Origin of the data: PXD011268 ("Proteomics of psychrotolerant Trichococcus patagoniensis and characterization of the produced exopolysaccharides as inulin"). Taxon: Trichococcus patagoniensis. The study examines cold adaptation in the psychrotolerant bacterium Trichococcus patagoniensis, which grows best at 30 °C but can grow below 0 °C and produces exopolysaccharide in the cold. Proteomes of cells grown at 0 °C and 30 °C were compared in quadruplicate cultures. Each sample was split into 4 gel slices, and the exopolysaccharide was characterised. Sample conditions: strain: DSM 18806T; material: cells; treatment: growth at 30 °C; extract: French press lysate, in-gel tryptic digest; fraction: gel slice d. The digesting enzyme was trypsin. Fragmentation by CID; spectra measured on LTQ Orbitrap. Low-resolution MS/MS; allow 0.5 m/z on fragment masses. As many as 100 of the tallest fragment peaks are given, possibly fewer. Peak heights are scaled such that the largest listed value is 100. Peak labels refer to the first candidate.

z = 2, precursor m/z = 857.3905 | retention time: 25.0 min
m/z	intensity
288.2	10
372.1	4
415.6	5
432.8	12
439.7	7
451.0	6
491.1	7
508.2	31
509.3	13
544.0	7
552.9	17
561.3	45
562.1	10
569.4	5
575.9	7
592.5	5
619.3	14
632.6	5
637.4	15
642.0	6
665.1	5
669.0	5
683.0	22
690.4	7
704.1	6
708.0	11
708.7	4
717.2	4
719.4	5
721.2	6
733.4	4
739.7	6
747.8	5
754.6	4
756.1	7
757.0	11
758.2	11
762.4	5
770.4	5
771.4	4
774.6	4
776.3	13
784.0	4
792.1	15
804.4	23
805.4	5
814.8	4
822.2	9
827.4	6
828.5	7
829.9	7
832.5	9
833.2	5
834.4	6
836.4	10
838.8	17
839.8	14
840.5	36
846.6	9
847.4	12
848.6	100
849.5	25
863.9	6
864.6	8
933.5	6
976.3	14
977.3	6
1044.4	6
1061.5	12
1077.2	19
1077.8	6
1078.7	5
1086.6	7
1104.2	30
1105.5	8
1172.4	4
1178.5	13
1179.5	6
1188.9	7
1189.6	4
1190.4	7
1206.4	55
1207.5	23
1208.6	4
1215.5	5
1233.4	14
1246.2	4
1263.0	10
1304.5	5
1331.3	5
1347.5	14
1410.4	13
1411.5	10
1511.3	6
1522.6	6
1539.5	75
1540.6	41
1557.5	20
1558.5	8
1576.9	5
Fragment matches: 451.0 (y3 +FER), 508.2 (y4 +G), 637.4 (y5 +E), 864.6 (y7 +AR), 432.8 (y7(2+)), 561.3 (y9(2+) +QE), 683.0 (y11(2+) +NE), 792.1 (y13(2+) +AF), 721.2 (b6), 1077.2 (b9 +EAR), 1206.4 (b10 +E), 1410.4 (b12 +GF), 1539.5 (b13 +E), 491.1 (y4-17), 619.3 (y5-18), 776.3 (y6-17), 847.4 (y7-17), 976.3 (y8-17), 1233.4 (y10-17), 1347.5 (y11-17), 704.1 (b6-17), 1522.6 (b13-17), 1178.5 (a10), 848.6 (prec-18(2+)), 509.3 (y4 13C), 977.3 (y8-17 13C), 1207.5 (b10 13C), 1411.5 (b12 13C), 1540.6 (b13 13C)
Sequence: MAFNEQEAREGFER
Confidence in the match: firm
Other contenders: none found
Chemical formula: C72H108N22O25S
Error: +5.1 ppm
Explained intensity: 52%
Bonds covered: 10 of 13
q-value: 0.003
Protein: Pyruvate carboxylase (C8U37_10548, A0A2T5IMW3)
Species: Trichococcus patagoniensis
Stretches of unproven order: A2-F3, N4-E5, A8-R9